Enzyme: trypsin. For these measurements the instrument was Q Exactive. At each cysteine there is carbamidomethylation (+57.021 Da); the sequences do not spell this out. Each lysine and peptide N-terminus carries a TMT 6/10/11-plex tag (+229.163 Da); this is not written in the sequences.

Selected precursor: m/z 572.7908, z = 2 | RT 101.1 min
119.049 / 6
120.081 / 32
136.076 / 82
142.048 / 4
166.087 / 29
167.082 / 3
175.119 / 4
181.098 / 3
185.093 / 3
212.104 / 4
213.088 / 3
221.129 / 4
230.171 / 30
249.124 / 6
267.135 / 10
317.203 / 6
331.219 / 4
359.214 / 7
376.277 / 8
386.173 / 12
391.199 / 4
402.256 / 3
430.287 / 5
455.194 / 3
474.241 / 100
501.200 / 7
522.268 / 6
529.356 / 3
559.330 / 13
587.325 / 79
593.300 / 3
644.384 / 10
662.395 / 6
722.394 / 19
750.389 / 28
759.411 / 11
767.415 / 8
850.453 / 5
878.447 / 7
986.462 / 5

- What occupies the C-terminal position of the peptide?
  Phenylalanine (F)

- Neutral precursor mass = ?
  1143.567 Da. Working: subtract the proton mass 1.00728 from the m/z, then multiply by 2.

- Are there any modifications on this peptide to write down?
  None.

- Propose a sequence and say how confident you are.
  EDLYQTF
Confidence in the match: 0.99

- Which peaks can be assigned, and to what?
  120.081 immonium F, 136.076 immonium Y, 166.087 y1, 230.171 tag ion, 249.124 y2-H2O, 267.135 y2, 331.219 a1, 359.214 b1, 474.241 b2, 559.330 a3, 587.325 b3, 722.394 a4, 750.389 b4, 850.453 a5, 878.447 b5

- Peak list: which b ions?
  b1, b2, b3, b4 and b5.

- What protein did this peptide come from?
  Elongation factor 2 (EFT1, P32324), residues 172 to 178.

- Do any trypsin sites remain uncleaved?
  None were missed.

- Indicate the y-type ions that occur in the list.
  y1 and y2.